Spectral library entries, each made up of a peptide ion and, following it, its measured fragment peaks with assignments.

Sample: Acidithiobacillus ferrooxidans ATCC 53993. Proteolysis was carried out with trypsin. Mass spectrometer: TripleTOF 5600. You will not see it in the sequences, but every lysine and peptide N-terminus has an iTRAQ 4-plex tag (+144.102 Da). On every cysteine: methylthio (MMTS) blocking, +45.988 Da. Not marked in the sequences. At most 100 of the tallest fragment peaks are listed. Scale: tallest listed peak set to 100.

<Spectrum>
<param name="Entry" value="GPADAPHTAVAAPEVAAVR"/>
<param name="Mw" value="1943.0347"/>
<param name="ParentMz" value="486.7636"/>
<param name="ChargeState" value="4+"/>
<peak_list>
<ion mz="110.072" intensity="51" annotation="Imm-H"/>
<ion mz="143.109" intensity="11"/>
<ion mz="145.110" intensity="18" annotation="whole tag"/>
<ion mz="158.095" intensity="14" annotation="y1-NH3+"/>
<ion mz="163.120" intensity="14"/>
<ion mz="171.115" intensity="11"/>
<ion mz="173.107" intensity="10"/>
<ion mz="175.120" intensity="26" annotation="y1+"/>
<ion mz="199.112" intensity="11"/>
<ion mz="215.131" intensity="17"/>
<ion mz="216.127" intensity="9"/>
<ion mz="227.105" intensity="19"/>
<ion mz="229.129" intensity="9"/>
<ion mz="232.141" intensity="8"/>
<ion mz="235.123" intensity="9"/>
<ion mz="239.114" intensity="8" annotation="internal-HT"/>
<ion mz="242.148" intensity="11" annotation="internal-AVA"/>
<ion mz="262.155" intensity="9"/>
<ion mz="267.117" intensity="11"/>
<ion mz="280.180" intensity="63"/>
<ion mz="282.165" intensity="20"/>
<ion mz="291.217" intensity="18"/>
<ion mz="301.204" intensity="10"/>
<ion mz="328.193" intensity="12" annotation="y3-NH3+"/>
<ion mz="342.217" intensity="11"/>
<ion mz="345.225" intensity="17" annotation="y3+"/>
<ion mz="360.200" intensity="12"/>
<ion mz="361.212" intensity="9"/>
<ion mz="370.228" intensity="18"/>
<ion mz="371.212" intensity="10" annotation="y7++"/>
<ion mz="390.725" intensity="12"/>
<ion mz="406.214" intensity="11"/>
<ion mz="416.262" intensity="54" annotation="y4+"/>
<ion mz="421.229" intensity="19"/>
<ion mz="429.248" intensity="27"/>
<ion mz="432.226" intensity="14"/>
<ion mz="444.290" intensity="16"/>
<ion mz="462.267" intensity="17"/>
<ion mz="490.289" intensity="9"/>
<ion mz="501.272" intensity="6"/>
<ion mz="504.266" intensity="9"/>
<ion mz="513.323" intensity="14"/>
<ion mz="515.328" intensity="59" annotation="y5+"/>
<ion mz="522.288" intensity="10"/>
<ion mz="529.297" intensity="9"/>
<ion mz="542.325" intensity="7"/>
<ion mz="555.286" intensity="8"/>
<ion mz="556.282" intensity="100" annotation="b5+"/>
<ion mz="573.332" intensity="38"/>
<ion mz="591.305" intensity="14"/>
<ion mz="600.340" intensity="13"/>
<ion mz="602.299" intensity="9"/>
<ion mz="617.297" intensity="7"/>
<ion mz="626.359" intensity="16" annotation="y6-H2O+"/>
<ion mz="631.322" intensity="10"/>
<ion mz="636.348" intensity="17"/>
<ion mz="644.368" intensity="36" annotation="y6+"/>
<ion mz="653.338" intensity="27" annotation="b6+"/>
<ion mz="701.360" intensity="6"/>
<ion mz="704.392" intensity="7"/>
<ion mz="712.409" intensity="8"/>
<ion mz="715.342" intensity="5"/>
<ion mz="729.368" intensity="8"/>
<ion mz="741.426" intensity="17" annotation="y7+"/>
<ion mz="744.359" intensity="6"/>
<ion mz="747.343" intensity="7"/>
<ion mz="753.460" intensity="9"/>
<ion mz="762.392" intensity="7"/>
<ion mz="762.398" intensity="24" annotation="a7+"/>
<ion mz="767.399" intensity="5"/>
<ion mz="769.421" intensity="5"/>
<ion mz="772.354" intensity="5"/>
<ion mz="780.432" intensity="16"/>
<ion mz="781.439" intensity="27"/>
<ion mz="781.457" intensity="7"/>
<ion mz="790.388" intensity="29"/>
<ion mz="790.393" intensity="8" annotation="b7+"/>
<ion mz="801.363" intensity="4"/>
<ion mz="816.430" intensity="6"/>
<ion mz="818.425" intensity="7"/>
<ion mz="829.410" intensity="5"/>
<ion mz="845.445" intensity="14"/>
<ion mz="847.406" intensity="16"/>
<ion mz="847.460" intensity="4"/>
<ion mz="864.472" intensity="5"/>
<ion mz="865.479" intensity="16" annotation="y9-H2O+"/>
<ion mz="866.461" intensity="5" annotation="y9-NH3+"/>
<ion mz="873.436" intensity="47" annotation="b8-H2O+"/>
<ion mz="891.438" intensity="34" annotation="b8+"/>
<ion mz="916.480" intensity="17"/>
<ion mz="918.453" intensity="21"/>
<ion mz="934.488" intensity="17" annotation="a9+"/>
<ion mz="944.472" intensity="39" annotation="b9-H2O+"/>
<ion mz="961.505" intensity="5"/>
<ion mz="962.479" intensity="31" annotation="b9+"/>
<ion mz="1015.555" intensity="10"/>
<ion mz="1033.561" intensity="15"/>
<ion mz="1061.546" intensity="19" annotation="b10+"/>
<ion mz="1078.603" intensity="7"/>
<ion mz="1132.595" intensity="13" annotation="b11+"/>
</peak_list>
</Spectrum>
Estimated probability: 99%

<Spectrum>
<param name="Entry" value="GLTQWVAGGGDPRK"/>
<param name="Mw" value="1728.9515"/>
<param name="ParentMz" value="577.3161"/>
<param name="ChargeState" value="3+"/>
<peak_list>
<ion mz="110.070" intensity="16"/>
<ion mz="145.114" intensity="13"/>
<ion mz="159.092" intensity="16" annotation="Imm-W"/>
<ion mz="175.119" intensity="14"/>
<ion mz="202.125" intensity="11"/>
<ion mz="228.169" intensity="18"/>
<ion mz="230.111" intensity="10"/>
<ion mz="249.107" intensity="10"/>
<ion mz="254.159" intensity="17"/>
<ion mz="258.171" intensity="10"/>
<ion mz="272.176" intensity="28"/>
<ion mz="287.219" intensity="31" annotation="a2+"/>
<ion mz="291.215" intensity="43" annotation="y1+"/>
<ion mz="301.198" intensity="19"/>
<ion mz="315.213" intensity="18" annotation="b2+"/>
<ion mz="340.145" intensity="12"/>
<ion mz="348.234" intensity="12"/>
<ion mz="371.203" intensity="10"/>
<ion mz="372.241" intensity="18"/>
<ion mz="383.237" intensity="10"/>
<ion mz="388.267" intensity="14" annotation="a3+"/>
<ion mz="398.248" intensity="31" annotation="b3-H2O+"/>
<ion mz="400.206" intensity="12"/>
<ion mz="416.253" intensity="19" annotation="b3+"/>
<ion mz="430.286" intensity="22" annotation="y2-NH3+"/>
<ion mz="443.223" intensity="10"/>
<ion mz="445.213" intensity="13"/>
<ion mz="472.277" intensity="11"/>
<ion mz="484.292" intensity="9"/>
<ion mz="510.228" intensity="7"/>
<ion mz="516.325" intensity="8" annotation="a4+"/>
<ion mz="523.253" intensity="8"/>
<ion mz="526.319" intensity="14" annotation="b4-H2O+"/>
<ion mz="527.342" intensity="35" annotation="y3-NH3+"/>
<ion mz="537.257" intensity="8"/>
<ion mz="542.301" intensity="8"/>
<ion mz="544.311" intensity="19" annotation="b4+"/>
<ion mz="544.361" intensity="100"/>
<ion mz="544.365" intensity="62" annotation="y3+"/>
<ion mz="547.297" intensity="12"/>
<ion mz="572.313" intensity="13"/>
<ion mz="586.288" intensity="13"/>
<ion mz="590.242" intensity="12"/>
<ion mz="616.290" intensity="8"/>
<ion mz="629.367" intensity="12"/>
<ion mz="632.295" intensity="8"/>
<ion mz="639.331" intensity="7"/>
<ion mz="644.348" intensity="8"/>
<ion mz="656.246" intensity="7"/>
<ion mz="658.372" intensity="22"/>
<ion mz="659.341" intensity="6"/>
<ion mz="663.379" intensity="10"/>
<ion mz="663.391" intensity="7"/>
<ion mz="672.385" intensity="8"/>
<ion mz="686.402" intensity="10"/>
<ion mz="702.393" intensity="11"/>
<ion mz="708.358" intensity="7"/>
<ion mz="712.399" intensity="6" annotation="b5-H2O+"/>
<ion mz="717.388" intensity="9"/>
<ion mz="723.366" intensity="6"/>
<ion mz="728.415" intensity="6"/>
<ion mz="730.397" intensity="19" annotation="b5+"/>
<ion mz="743.415" intensity="5"/>
<ion mz="756.415" intensity="6" annotation="y6-NH3+"/>
<ion mz="800.402" intensity="5"/>
<ion mz="829.424" intensity="10"/>
<ion mz="829.498" intensity="15"/>
<ion mz="830.445" intensity="16" annotation="y7+"/>
<ion mz="836.407" intensity="8"/>
<ion mz="875.322" intensity="10"/>
<ion mz="884.485" intensity="8" annotation="y8-NH3+"/>
<ion mz="900.474" intensity="5"/>
<ion mz="901.494" intensity="22" annotation="y8+"/>
<ion mz="921.590" intensity="10"/>
<ion mz="927.457" intensity="6"/>
<ion mz="961.501" intensity="5"/>
<ion mz="1000.543" intensity="10" annotation="y9+"/>
<ion mz="1009.534" intensity="16"/>
<ion mz="1020.548" intensity="6"/>
<ion mz="1030.522" intensity="8"/>
<ion mz="1037.467" intensity="8"/>
<ion mz="1039.626" intensity="7"/>
<ion mz="1048.545" intensity="6"/>
<ion mz="1048.561" intensity="9"/>
<ion mz="1123.666" intensity="3"/>
<ion mz="1139.550" intensity="3"/>
<ion mz="1177.627" intensity="7"/>
<ion mz="1186.585" intensity="15" annotation="b11+"/>
<ion mz="1187.614" intensity="5"/>
<ion mz="1242.627" intensity="13"/>
</peak_list>
</Spectrum>
Estimated probability: 99%

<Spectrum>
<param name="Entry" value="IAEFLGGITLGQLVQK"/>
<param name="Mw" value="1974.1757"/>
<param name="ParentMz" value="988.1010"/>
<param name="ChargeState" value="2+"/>
<peak_list>
<ion mz="110.071" intensity="26"/>
<ion mz="120.078" intensity="22" annotation="Imm-F"/>
<ion mz="145.110" intensity="33" annotation="whole tag"/>
<ion mz="219.139" intensity="24"/>
<ion mz="226.143" intensity="23"/>
<ion mz="256.102" intensity="24"/>
<ion mz="258.183" intensity="50"/>
<ion mz="291.218" intensity="78" annotation="y1+"/>
<ion mz="302.113" intensity="23"/>
<ion mz="345.188" intensity="27"/>
<ion mz="373.161" intensity="42"/>
<ion mz="395.201" intensity="35"/>
<ion mz="399.177" intensity="31"/>
<ion mz="402.246" intensity="26" annotation="y2-NH3+"/>
<ion mz="424.254" intensity="26"/>
<ion mz="436.201" intensity="36"/>
<ion mz="445.223" intensity="30"/>
<ion mz="458.284" intensity="100"/>
<ion mz="469.238" intensity="35"/>
<ion mz="504.242" intensity="29"/>
<ion mz="518.337" intensity="36" annotation="y3+"/>
<ion mz="536.261" intensity="24"/>
<ion mz="547.266" intensity="24"/>
<ion mz="560.243" intensity="38"/>
<ion mz="567.258" intensity="36"/>
<ion mz="576.301" intensity="24"/>
<ion mz="577.321" intensity="33"/>
<ion mz="595.285" intensity="35"/>
<ion mz="602.295" intensity="30"/>
<ion mz="605.339" intensity="88" annotation="b4+"/>
<ion mz="612.298" intensity="27"/>
<ion mz="615.282" intensity="24"/>
<ion mz="616.333" intensity="24"/>
<ion mz="621.312" intensity="23"/>
<ion mz="631.413" intensity="63"/>
<ion mz="634.290" intensity="24"/>
<ion mz="639.281" intensity="26"/>
<ion mz="659.455" intensity="24"/>
<ion mz="665.355" intensity="23"/>
<ion mz="668.304" intensity="36"/>
<ion mz="669.325" intensity="22"/>
<ion mz="679.277" intensity="31"/>
<ion mz="687.353" intensity="35"/>
<ion mz="690.422" intensity="23"/>
<ion mz="692.335" intensity="28"/>
<ion mz="696.295" intensity="27"/>
<ion mz="698.309" intensity="29"/>
<ion mz="705.330" intensity="31"/>
<ion mz="712.440" intensity="34"/>
<ion mz="718.425" intensity="45" annotation="b5+"/>
<ion mz="728.363" intensity="50"/>
<ion mz="732.425" intensity="27"/>
<ion mz="755.387" intensity="26"/>
<ion mz="760.477" intensity="34"/>
<ion mz="767.377" intensity="31"/>
<ion mz="774.448" intensity="35"/>
<ion mz="816.478" intensity="47"/>
<ion mz="830.398" intensity="28"/>
<ion mz="832.457" intensity="34" annotation="b7+"/>
<ion mz="834.428" intensity="28"/>
<ion mz="843.447" intensity="27"/>
<ion mz="845.443" intensity="26"/>
<ion mz="847.450" intensity="49"/>
<ion mz="856.404" intensity="26"/>
<ion mz="880.461" intensity="29"/>
<ion mz="884.453" intensity="26"/>
<ion mz="891.458" intensity="29"/>
<ion mz="901.487" intensity="32"/>
<ion mz="905.467" intensity="26"/>
<ion mz="929.568" intensity="34"/>
<ion mz="962.543" intensity="34"/>
<ion mz="964.510" intensity="20"/>
<ion mz="992.476" intensity="27"/>
<ion mz="1003.451" intensity="28"/>
<ion mz="1017.462" intensity="29"/>
<ion mz="1023.476" intensity="24"/>
<ion mz="1030.654" intensity="34" annotation="y8+"/>
<ion mz="1046.580" intensity="56" annotation="b9+"/>
<ion mz="1049.548" intensity="36"/>
<ion mz="1078.574" intensity="36"/>
<ion mz="1091.552" intensity="28"/>
<ion mz="1156.619" intensity="22"/>
<ion mz="1160.598" intensity="35"/>
<ion mz="1195.589" intensity="28"/>
<ion mz="1200.754" intensity="34" annotation="y10+"/>
<ion mz="1216.677" intensity="24"/>
<ion mz="1233.613" intensity="25"/>
<ion mz="1257.800" intensity="71"/>
<ion mz="1261.600" intensity="21"/>
<ion mz="1290.670" intensity="36"/>
<ion mz="1343.689" intensity="30"/>
<ion mz="1343.832" intensity="28"/>
<ion mz="1347.596" intensity="24"/>
<ion mz="1370.912" intensity="39"/>
<ion mz="1515.794" intensity="22"/>
<ion mz="1517.926" intensity="38" annotation="y13+"/>
<ion mz="1569.911" intensity="23"/>
<ion mz="1640.705" intensity="25"/>
<ion mz="1849.998" intensity="33"/>
<ion mz="2242.146" intensity="29"/>
</peak_list>
</Spectrum>
Estimated probability: 99%

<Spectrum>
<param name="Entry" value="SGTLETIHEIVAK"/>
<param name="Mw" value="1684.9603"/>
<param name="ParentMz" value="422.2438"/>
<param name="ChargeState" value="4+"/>
<peak_list>
<ion mz="102.057" intensity="7" annotation="Imm-E"/>
<ion mz="110.073" intensity="58" annotation="Imm-H"/>
<ion mz="120.082" intensity="12"/>
<ion mz="138.071" intensity="4"/>
<ion mz="145.111" intensity="15" annotation="whole tag"/>
<ion mz="163.122" intensity="5"/>
<ion mz="175.123" intensity="4"/>
<ion mz="187.144" intensity="3"/>
<ion mz="202.130" intensity="5"/>
<ion mz="204.147" intensity="6" annotation="a1+"/>
<ion mz="215.143" intensity="8"/>
<ion mz="221.107" intensity="5"/>
<ion mz="228.181" intensity="4"/>
<ion mz="232.143" intensity="14" annotation="b1+"/>
<ion mz="235.086" intensity="4"/>
<ion mz="239.115" intensity="15" annotation="internal-HE-CO"/>
<ion mz="243.133" intensity="4" annotation="internal-LE"/>
<ion mz="245.173" intensity="4"/>
<ion mz="246.156" intensity="8"/>
<ion mz="246.196" intensity="8"/>
<ion mz="249.104" intensity="12"/>
<ion mz="251.155" intensity="7"/>
<ion mz="252.129" intensity="4"/>
<ion mz="261.171" intensity="4" annotation="a2+"/>
<ion mz="267.112" intensity="20" annotation="internal-HE"/>
<ion mz="273.169" intensity="6"/>
<ion mz="280.172" intensity="4"/>
<ion mz="287.201" intensity="4"/>
<ion mz="289.165" intensity="13" annotation="b2+"/>
<ion mz="291.215" intensity="60" annotation="y1+"/>
<ion mz="301.209" intensity="4"/>
<ion mz="315.221" intensity="5"/>
<ion mz="318.193" intensity="6"/>
<ion mz="334.192" intensity="5"/>
<ion mz="344.205" intensity="8"/>
<ion mz="345.171" intensity="4"/>
<ion mz="346.188" intensity="22"/>
<ion mz="348.237" intensity="5"/>
<ion mz="352.198" intensity="10" annotation="internal-TIH"/>
<ion mz="360.230" intensity="5"/>
<ion mz="362.250" intensity="100" annotation="y2+"/>
<ion mz="372.200" intensity="46" annotation="b3-H2O+"/>
<ion mz="380.194" intensity="11" annotation="internal-IHE"/>
<ion mz="388.229" intensity="3"/>
<ion mz="390.214" intensity="33" annotation="b3+"/>
<ion mz="392.261" intensity="6"/>
<ion mz="404.232" intensity="7"/>
<ion mz="408.195" intensity="3"/>
<ion mz="417.226" intensity="6"/>
<ion mz="431.273" intensity="6"/>
<ion mz="432.226" intensity="10"/>
<ion mz="435.236" intensity="9"/>
<ion mz="443.298" intensity="3"/>
<ion mz="457.290" intensity="5"/>
<ion mz="459.272" intensity="7"/>
<ion mz="461.320" intensity="31" annotation="y3+"/>
<ion mz="463.242" intensity="9"/>
<ion mz="475.298" intensity="8" annotation="a4+"/>
<ion mz="481.242" intensity="8" annotation="internal-ETIH"/>
<ion mz="485.286" intensity="6" annotation="b4-H2O+"/>
<ion mz="503.297" intensity="16" annotation="b4+"/>
<ion mz="505.348" intensity="7"/>
<ion mz="516.294" intensity="3"/>
<ion mz="531.281" intensity="4"/>
<ion mz="532.344" intensity="3"/>
<ion mz="543.317" intensity="3"/>
<ion mz="552.317" intensity="2"/>
<ion mz="566.291" intensity="2"/>
<ion mz="574.406" intensity="17" annotation="y4+"/>
<ion mz="592.274" intensity="7"/>
<ion mz="604.352" intensity="4"/>
<ion mz="610.282" intensity="3"/>
<ion mz="621.342" intensity="3"/>
<ion mz="631.335" intensity="2"/>
<ion mz="631.389" intensity="7"/>
<ion mz="632.339" intensity="20" annotation="b5+"/>
<ion mz="649.379" intensity="4"/>
<ion mz="659.368" intensity="4"/>
<ion mz="659.429" intensity="3"/>
<ion mz="685.432" intensity="3" annotation="y5-H2O+"/>
<ion mz="687.375" intensity="3"/>
<ion mz="689.372" intensity="8" annotation="b12-H2O++"/>
<ion mz="697.378" intensity="2"/>
<ion mz="703.444" intensity="15" annotation="y5+"/>
<ion mz="705.389" intensity="4" annotation="a6+"/>
<ion mz="715.378" intensity="25" annotation="b6-H2O+"/>
<ion mz="718.411" intensity="3"/>
<ion mz="729.390" intensity="6"/>
<ion mz="730.451" intensity="3"/>
<ion mz="733.384" intensity="18" annotation="b6+"/>
<ion mz="800.465" intensity="6"/>
<ion mz="804.478" intensity="3"/>
<ion mz="828.468" intensity="12" annotation="b7-H2O+"/>
<ion mz="840.502" intensity="4"/>
<ion mz="840.509" intensity="5" annotation="y6+"/>
<ion mz="846.458" intensity="9" annotation="b7+"/>
<ion mz="919.589" intensity="3"/>
<ion mz="947.537" intensity="3"/>
<ion mz="983.548" intensity="5"/>
<ion mz="1112.585" intensity="3" annotation="b9+"/>
</peak_list>
</Spectrum>
Estimated probability: 99%